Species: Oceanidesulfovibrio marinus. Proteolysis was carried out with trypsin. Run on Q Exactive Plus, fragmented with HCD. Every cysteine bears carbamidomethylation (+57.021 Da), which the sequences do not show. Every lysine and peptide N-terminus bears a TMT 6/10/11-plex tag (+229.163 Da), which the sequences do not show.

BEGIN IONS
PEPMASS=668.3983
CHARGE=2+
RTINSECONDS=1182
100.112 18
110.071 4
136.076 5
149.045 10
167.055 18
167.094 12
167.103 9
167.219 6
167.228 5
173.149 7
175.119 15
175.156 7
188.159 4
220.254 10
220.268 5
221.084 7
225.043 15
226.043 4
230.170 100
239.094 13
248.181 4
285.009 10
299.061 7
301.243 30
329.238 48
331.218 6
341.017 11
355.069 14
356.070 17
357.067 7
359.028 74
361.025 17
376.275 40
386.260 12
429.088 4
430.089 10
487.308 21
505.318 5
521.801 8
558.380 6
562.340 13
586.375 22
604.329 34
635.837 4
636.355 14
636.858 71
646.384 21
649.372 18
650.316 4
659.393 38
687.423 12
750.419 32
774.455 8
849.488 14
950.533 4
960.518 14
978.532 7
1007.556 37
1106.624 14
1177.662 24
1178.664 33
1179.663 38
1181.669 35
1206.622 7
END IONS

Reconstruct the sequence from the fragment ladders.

At charge 2+, a precursor m/z of 668.3983 gives a neutral mass of 1334.782 Da.

The y series is read from the C-terminus and starts from water plus a proton (19.018):
y1 376.275: +357.257 = K(+229.16)
y2 505.318: +129.043 = E
y3 562.340: +57.022 = G
y4 649.372: +87.032 = S
y5 750.419: +101.047 = T
y6 849.488: +99.069 = V
y7 950.533: +101.045 = T
y8 1007.556: +57.023 = G
The gap from the last y ion to the whole peptide (MH+) is 328.23, which corresponds to V with the terminal +229.16

b series, read from the N-terminus, starting from a proton (1.007):
b1 329.238: +328.231 = V with the terminal +229.16
b2 386.260: +57.022 = G
b3 487.308: +101.048 = T
b4 586.375: +99.067 = V
b5 687.423: +101.048 = T
b6 774.455: +87.032 = S
b(n) 960.518: +186.063 = a gap consistent with W, or A + D, or E + G
Delta (MH+ - H2O - last b): 357.26 = K(+229.16)

Match = VGTVTSGEK, mass (calc.) = 1334.781 Da.

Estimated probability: 99%
Annotated peaks: {"whole tag": 230.170, "b1": 329.238, "y1": 376.275, "prec-H2O 2+": 659.393, "y8": 1007.556, "y5": 750.419, "a1": 301.243, "b4": 586.375, "b3": 487.308, "y4": 649.372, "y6": 849.488, "b8": 960.518, "y3": 562.340, "b2": 386.260, "b5": 687.423, "b6": 774.455, "a4": 558.380, "y2": 505.318, "y7": 950.533}